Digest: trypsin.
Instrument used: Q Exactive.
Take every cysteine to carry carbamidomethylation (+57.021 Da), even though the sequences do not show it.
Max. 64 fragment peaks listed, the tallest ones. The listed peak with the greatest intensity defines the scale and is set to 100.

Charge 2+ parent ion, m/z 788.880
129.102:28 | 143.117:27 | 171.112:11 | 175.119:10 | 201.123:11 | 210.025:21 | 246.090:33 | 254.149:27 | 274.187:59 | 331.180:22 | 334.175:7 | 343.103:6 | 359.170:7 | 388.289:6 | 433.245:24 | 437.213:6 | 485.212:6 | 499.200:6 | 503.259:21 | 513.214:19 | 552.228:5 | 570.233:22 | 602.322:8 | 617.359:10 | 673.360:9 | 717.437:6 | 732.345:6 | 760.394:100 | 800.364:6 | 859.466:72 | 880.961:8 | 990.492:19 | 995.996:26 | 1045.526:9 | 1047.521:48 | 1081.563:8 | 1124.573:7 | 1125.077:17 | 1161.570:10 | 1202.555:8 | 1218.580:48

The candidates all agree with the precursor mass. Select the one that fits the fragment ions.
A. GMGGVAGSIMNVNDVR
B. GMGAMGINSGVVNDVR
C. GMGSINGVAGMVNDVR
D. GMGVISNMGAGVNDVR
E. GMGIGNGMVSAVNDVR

GMGIGNGMVSAVNDVR, candidate E.

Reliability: 0.99
Annotated peaks: [(175.119, "y1"), (274.187, "y2"), (503.259, "y4"), (602.322, "y5"), (673.360, "y6"), (760.394, "y7"), (859.466, "y8"), (990.492, "y9"), (1047.521, "y10"), (1161.570, "y11"), (1218.580, "y12"), (246.090, "b3"), (359.170, "b4"), (513.214, "b6-NH3"), (570.233, "b7-NH3"), (331.180, "a4"), (143.117, "int GI-CO"), (171.112, "int GI")]